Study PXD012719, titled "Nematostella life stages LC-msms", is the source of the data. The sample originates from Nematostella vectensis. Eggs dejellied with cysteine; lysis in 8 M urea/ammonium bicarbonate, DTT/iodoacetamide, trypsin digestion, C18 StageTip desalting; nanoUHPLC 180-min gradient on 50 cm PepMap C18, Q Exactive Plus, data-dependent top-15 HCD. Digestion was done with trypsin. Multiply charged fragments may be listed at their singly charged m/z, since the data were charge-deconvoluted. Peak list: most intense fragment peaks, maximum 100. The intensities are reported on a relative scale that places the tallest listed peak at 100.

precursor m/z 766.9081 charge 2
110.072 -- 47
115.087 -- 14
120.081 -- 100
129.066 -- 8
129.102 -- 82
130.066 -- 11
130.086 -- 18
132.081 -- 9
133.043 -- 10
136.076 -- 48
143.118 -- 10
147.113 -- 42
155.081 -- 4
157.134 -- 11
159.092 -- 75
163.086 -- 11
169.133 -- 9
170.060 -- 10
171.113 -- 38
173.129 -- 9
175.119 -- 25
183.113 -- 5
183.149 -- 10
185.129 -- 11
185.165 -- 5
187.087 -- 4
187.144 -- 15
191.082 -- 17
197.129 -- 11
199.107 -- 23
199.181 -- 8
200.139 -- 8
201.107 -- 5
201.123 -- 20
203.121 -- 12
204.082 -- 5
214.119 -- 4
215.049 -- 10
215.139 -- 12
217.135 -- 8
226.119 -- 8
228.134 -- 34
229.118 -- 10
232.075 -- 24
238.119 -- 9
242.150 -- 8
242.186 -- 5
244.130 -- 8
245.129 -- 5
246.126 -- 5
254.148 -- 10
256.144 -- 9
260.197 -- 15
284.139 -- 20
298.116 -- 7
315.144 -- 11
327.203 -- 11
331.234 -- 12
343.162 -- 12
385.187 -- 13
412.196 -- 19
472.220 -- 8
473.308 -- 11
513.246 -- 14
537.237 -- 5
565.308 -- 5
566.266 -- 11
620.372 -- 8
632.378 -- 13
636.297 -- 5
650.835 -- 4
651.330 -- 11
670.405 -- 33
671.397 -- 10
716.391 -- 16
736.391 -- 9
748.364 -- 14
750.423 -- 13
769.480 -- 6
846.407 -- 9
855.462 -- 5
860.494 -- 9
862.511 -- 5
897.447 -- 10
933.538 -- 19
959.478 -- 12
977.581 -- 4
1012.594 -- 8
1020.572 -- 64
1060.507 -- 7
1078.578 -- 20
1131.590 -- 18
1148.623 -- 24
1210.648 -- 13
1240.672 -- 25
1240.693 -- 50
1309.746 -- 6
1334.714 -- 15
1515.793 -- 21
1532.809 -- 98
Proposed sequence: TPWQSAELFAAALK
Confidence: firm, 99%
Not ruled out: n/a
PTMs: none
Theoretical neutral mass: 1531.8035 Da
Precursor error: -1.2 ppm
Intensity explained: 44%
Backbone bonds with an ion: 11 of 13
Protein: Uncharacterized protein (NEMVEDRAFT_v1g199564, A7RN39)
Position in protein: 75-88
Organism: Nematostella vectensis
Observed mass: 1531.802 Da
Order not shown by the fragments: E7-L8
Labelled peaks: 120.08 immonium F, 129.10 y1-H2O, 130.09 y1-NH3, 147.11 y1, 159.09 immonium W, 171.11 a2, 199.11 b2, 214.12 AAA internal, 242.19 y2-H2O, 260.20 y2, 327.20 AAAL internal, 331.23 y3, 385.19 b3, 412.20 PWQ internal, 473.31 y5, 513.25 b4, 620.37 y6, 716.39 y13^2+, 862.51 y8, 933.54 y9, 1020.57 y10, 1060.51 b9, 1148.62 y11, 1334.71 y12, 1532.81 precursor